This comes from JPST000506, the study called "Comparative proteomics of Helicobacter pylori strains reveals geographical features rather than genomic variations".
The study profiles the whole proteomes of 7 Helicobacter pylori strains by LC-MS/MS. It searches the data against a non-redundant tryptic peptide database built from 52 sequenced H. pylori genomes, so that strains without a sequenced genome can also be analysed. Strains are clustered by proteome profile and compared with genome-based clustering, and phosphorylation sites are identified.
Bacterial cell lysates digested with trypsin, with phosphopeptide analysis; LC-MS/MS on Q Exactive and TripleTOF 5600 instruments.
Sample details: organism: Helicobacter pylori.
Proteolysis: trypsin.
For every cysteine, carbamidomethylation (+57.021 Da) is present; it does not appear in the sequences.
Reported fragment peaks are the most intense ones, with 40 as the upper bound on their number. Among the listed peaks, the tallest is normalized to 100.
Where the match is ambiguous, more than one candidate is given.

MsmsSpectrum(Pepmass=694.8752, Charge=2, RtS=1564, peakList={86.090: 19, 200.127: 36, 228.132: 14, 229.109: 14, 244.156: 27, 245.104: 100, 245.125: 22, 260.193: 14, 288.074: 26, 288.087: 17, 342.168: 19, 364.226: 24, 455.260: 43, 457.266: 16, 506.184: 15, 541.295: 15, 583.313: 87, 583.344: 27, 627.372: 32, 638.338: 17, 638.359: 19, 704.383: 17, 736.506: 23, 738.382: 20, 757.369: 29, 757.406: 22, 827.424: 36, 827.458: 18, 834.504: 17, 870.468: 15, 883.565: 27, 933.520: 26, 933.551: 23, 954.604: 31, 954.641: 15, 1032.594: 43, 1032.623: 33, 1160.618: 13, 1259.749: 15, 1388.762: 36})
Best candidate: N[Deamidated]GDFAFLLHIIK
Match probability: 0.60
Precursor neutral mass: 1387.736 Da
Fragment assignments:
y2 260.19
y6 736.51
y7 883.57
y8 954.60
b3 288.09
b5 506.18